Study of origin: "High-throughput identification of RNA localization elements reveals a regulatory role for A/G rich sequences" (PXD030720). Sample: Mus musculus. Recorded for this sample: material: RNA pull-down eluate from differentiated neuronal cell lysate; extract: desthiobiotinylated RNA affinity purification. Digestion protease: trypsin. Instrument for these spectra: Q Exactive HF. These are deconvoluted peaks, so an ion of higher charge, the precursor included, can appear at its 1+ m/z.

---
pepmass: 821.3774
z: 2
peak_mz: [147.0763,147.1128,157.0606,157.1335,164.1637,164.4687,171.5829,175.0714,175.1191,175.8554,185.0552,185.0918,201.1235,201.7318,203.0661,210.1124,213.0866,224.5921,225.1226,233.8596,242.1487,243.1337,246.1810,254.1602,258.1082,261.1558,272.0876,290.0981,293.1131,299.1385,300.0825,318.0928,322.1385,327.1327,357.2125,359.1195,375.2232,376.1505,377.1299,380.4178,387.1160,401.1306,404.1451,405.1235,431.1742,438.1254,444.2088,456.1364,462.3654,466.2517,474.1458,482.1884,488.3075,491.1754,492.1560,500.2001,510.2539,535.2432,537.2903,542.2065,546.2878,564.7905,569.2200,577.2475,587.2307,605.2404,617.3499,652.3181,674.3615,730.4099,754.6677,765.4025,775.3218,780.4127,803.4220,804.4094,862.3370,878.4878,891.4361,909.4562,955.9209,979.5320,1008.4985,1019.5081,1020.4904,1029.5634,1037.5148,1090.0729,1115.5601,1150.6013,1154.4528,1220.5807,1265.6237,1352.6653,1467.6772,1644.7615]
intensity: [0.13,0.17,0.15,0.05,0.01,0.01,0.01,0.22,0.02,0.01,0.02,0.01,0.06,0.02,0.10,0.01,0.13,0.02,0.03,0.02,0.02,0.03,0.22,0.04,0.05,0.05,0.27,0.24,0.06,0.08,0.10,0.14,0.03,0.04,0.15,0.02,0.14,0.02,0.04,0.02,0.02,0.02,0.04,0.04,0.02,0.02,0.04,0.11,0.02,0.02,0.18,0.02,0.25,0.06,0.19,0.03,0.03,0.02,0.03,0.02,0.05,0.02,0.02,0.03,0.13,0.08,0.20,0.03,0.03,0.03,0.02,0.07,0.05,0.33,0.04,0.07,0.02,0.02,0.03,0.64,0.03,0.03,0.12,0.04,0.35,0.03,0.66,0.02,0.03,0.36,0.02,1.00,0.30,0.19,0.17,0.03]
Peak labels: 147.1128 (y1), 246.1810 (y2), 375.2232 (y3), 488.3075 (y4), 617.3499 (y5), 780.4127 (y6), 909.4562 (y7), 1037.5148 (y8), 1150.6013 (y9), 1265.6237 (y10), 1352.6653 (y11), 1467.6772 (y12), 175.0714 (b2), 290.0981 (b3), 377.1299 (b4), 492.1560 (b5), 605.2404 (b6), 862.3370 (b8), 1154.4528 (b10), 357.2125 (y3-H2O), 1019.5081 (y8-H2O), 1020.4904 (y8-NH3), 510.2539 (y8-H2O++), 157.0606 (b2-H2O), 272.0876 (b3-H2O), 359.1195 (b4-H2O), 474.1458 (b5-H2O), 587.2307 (b6-H2O), 147.0763 (a2), 577.2475 (a6), 185.0552 (internal SD-H2O), 203.0661 (internal SD), 225.1226 (internal EL-H2O), 242.1487 (internal LQ), 243.1337 (internal EL), 258.1082 (internal QE), 293.1131 (internal EY), 300.0825 (internal DSD-H2O), 318.0928 (internal DSD), 405.1235 (internal SDSD), 431.1742 (internal DSDL), 444.2088 (internal SDLQ), 535.2432 (internal EYEL)
Candidate sequences:
1. SSDSDLQEYELEVK 99%
Mods: none | Molecular formula: C69H108N16O30 | Theoretical neutral mass: 1640.7417 Da | Mass error: -0.9 ppm | Source protein: Fibronectin type III domain-containing protein 3B (Fndc3b, Q6NWW9) | Organism: Mus musculus | Neutral mass: 1640.740 Da